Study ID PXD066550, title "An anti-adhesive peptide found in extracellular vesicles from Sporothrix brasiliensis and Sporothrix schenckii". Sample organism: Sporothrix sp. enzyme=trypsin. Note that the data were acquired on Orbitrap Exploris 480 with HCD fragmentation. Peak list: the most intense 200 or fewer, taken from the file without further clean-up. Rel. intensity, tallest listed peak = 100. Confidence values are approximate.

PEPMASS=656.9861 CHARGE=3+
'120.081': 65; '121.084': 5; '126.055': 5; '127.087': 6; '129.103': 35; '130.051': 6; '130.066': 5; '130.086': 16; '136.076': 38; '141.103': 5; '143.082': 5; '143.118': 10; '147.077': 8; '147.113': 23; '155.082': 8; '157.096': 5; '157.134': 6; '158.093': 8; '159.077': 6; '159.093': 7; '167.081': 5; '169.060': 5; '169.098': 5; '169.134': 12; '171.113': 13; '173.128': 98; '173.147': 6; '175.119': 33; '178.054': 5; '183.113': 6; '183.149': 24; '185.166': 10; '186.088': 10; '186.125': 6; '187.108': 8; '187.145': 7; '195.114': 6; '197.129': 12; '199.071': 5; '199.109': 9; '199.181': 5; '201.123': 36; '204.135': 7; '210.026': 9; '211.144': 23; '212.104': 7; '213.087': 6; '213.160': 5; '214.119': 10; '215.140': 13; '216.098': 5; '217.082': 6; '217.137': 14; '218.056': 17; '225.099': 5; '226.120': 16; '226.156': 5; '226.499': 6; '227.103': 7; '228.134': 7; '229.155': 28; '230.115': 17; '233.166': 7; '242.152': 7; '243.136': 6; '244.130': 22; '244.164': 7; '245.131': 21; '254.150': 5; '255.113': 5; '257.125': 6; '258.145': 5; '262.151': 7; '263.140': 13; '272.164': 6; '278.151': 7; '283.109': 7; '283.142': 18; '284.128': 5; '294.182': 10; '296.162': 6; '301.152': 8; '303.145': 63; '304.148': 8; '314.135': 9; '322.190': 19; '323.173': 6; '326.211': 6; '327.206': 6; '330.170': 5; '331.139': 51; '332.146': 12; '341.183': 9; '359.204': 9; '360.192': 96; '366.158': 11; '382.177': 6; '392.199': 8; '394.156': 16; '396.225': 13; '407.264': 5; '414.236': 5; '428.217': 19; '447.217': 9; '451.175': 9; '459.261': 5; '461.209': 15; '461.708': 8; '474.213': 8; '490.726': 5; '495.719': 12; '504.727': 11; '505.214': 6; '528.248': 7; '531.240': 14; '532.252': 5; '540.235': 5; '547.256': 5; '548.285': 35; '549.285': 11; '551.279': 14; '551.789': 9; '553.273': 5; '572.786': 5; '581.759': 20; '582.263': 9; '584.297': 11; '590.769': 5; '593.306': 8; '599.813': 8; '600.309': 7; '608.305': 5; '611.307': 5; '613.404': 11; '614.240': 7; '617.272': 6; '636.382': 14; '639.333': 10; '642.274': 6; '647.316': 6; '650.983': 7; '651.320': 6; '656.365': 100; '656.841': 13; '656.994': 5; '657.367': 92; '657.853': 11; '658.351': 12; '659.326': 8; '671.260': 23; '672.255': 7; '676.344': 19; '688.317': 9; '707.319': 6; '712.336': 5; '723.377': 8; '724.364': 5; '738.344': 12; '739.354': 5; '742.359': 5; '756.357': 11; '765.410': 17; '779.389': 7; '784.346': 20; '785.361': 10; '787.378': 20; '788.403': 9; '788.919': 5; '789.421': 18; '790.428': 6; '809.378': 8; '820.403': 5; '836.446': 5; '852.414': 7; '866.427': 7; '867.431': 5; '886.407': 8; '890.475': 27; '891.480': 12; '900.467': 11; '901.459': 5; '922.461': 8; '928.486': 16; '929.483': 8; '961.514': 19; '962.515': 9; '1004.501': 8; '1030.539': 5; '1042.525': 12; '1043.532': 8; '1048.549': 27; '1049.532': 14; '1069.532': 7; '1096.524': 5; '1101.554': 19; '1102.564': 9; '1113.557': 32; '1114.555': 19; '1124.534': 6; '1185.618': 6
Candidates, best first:
* C[Pyro-carbamidomethyl]LHGYGIHSATIQPEFR (confidence 0.70)
* none of these (confidence 0.30)
Measured neutral mass: 1967.936 Da
Interpreted peaks:
* 175.12 = y1
* 322.19 = y2
* 226.12 = y3(2+)
* 548.29 = y4
* 676.34 = y5
* 789.42 = y6
* 890.48 = y7
* 961.51 = y8
* 1048.55 = y9
* 1185.62 = y10
* 593.31 = y10(2+)
* 788.40 = y14(2+)
* 394.16 = b3
* 451.18 = b4
* 614.24 = b5
* 671.26 = b6
* 784.35 = b7
* 461.21 = b8(2+)
* 504.73 = b9(2+)
* 540.24 = b10(2+)
* 590.77 = b11(2+)
* 647.32 = b12(2+)
* 158.09 = y1-17
* 659.33 = y5-17
* 1030.54 = y9-18
* 584.30 = y10-18(2+)
* 779.39 = y14-18(2+)
* 495.72 = b9-18(2+)
* 531.24 = b10-18(2+)
* 581.76 = b11-18(2+)
* 366.16 = a3
* 756.36 = a7
* 650.98 = precursor-18(3+)
* 414.24 = internal ATIQ
* 120.08 = F immonium
* 136.08 = Y immonium
* 121.08 = F immonium iso1
* 461.71 = b8(2+) iso1
* 549.29 = y4 iso1
* 582.26 = b11-18(2+) iso1
* 651.32 = precursor-18(3+) iso1
* 790.43 = y6 iso1
* 891.48 = y7 iso1
* 962.52 = y8 iso1